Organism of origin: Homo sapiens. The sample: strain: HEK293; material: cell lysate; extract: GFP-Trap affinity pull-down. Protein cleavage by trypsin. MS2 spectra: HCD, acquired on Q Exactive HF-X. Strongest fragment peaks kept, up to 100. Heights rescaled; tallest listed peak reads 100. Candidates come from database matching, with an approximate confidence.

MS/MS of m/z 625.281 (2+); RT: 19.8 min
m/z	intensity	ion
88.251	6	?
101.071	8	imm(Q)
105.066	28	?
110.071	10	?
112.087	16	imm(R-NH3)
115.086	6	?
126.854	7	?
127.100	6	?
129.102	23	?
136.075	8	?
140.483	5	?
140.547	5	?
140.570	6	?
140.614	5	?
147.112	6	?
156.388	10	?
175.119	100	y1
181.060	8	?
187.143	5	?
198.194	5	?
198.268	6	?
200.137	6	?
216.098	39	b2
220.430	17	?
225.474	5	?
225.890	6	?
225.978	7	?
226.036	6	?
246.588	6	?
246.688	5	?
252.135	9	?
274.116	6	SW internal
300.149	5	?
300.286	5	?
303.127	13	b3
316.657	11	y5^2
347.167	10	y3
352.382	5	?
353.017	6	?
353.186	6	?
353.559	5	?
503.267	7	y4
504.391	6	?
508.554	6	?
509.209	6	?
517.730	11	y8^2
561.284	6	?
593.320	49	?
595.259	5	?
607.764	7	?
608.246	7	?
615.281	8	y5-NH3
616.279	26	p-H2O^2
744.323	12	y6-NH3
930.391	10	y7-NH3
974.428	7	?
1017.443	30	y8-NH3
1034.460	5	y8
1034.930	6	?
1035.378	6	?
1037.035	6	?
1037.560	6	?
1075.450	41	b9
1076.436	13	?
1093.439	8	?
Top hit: SQSWEERGDR
Match confidence: confident
Mods: none; Chemical formula: C50H76N18O20; Theoretical neutral mass: 1248.5483 Da; Explained intensity: 47%; Bond coverage: 6 of 9; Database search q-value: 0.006; Species: Homo sapiens; Residues whose order the peaks leave open: S1-Q2, W4-E5, G8-D9